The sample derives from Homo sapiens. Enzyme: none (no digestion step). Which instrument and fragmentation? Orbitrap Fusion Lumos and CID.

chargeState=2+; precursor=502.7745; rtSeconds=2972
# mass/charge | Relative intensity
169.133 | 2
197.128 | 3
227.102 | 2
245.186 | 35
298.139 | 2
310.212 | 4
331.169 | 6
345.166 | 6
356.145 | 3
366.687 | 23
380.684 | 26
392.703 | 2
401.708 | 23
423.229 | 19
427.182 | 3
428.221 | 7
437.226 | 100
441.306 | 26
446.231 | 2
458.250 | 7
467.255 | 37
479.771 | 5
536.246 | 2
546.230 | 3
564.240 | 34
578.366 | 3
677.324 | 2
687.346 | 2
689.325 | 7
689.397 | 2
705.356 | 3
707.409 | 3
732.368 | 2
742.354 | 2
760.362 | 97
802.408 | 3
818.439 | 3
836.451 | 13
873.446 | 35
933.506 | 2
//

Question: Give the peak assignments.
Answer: b8++ (437.226), b7 (760.362), y8++ (467.255), b8 (873.446), y2 (245.186), b5 (564.240), b7++ (380.684), y4 (441.306), y7 (836.451), y8-H2O++ (458.250), PEEHPV internal (689.325), b8-H2O++ (428.221), PVL internal (310.212), y6 (707.409), y5 (578.366), b5-H2O (546.230), PEE internal (356.145), b4 (427.182), PV internal (197.128), y7-H2O (818.439), b7-H2O (742.354), a7 (732.368), b3 (298.139), a5 (536.246), PE internal (227.102), y6-H2O (689.397), PV-CO internal (169.133), y8 (933.506)

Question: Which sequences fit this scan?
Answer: APEEHPVLL
Confidence: 99%

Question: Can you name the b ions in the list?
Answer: b3, b4, b5, b7 and b8.

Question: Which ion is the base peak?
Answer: At m/z 437.226: b8++, corresponding to the first 8 residues (APEEHPVL), charge 2+.

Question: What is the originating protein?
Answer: Actin, cytoplasmic 2 (ACTG1, P63261), residues 97 to 105 (shared; other genes: 2).

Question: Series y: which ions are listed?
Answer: y2, y4, y5, y6, y7 and y8.